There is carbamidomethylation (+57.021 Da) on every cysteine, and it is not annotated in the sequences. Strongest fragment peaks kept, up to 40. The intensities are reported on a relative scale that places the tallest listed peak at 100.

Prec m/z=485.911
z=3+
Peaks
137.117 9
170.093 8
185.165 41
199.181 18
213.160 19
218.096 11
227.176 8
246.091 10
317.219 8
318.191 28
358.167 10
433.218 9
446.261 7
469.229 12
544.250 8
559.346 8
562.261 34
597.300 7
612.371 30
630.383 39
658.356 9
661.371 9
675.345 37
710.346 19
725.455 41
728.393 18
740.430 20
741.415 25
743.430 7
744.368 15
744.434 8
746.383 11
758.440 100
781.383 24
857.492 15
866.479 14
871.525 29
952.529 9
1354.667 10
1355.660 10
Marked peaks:
318.191: y2 +YK(+8.01)
433.218: y3 +D
562.261: y4 +E
675.345: y5 +L
746.383: y6 +A
1354.667: y11
710.346: b6
781.383: b7 +A
137.117: y1-H2O
544.250: y4-H2O
1355.660: y11 13C
Hits:
  TDK(+8.01)LDEALEDYK(+8.01) 99%
Calculated monoisotopic mass: 1454.7112 Da
Matched intensity: 26%
Bonds covered: 6 of 11

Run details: Source species: Homo sapiens. The sample: strain: Jurkat T cells with heavy-labelled Raji B cells; material: PD-1-OST affinity-purified complexes from cell lysate; extract: Strep-Tactin affinity purification. Peptides were generated by digestion with trypsin. Note that the instrument was Orbitrap Fusion Lumos. Processing: isotope clusters collapsed and converted to charge 1; other peaks left as measured.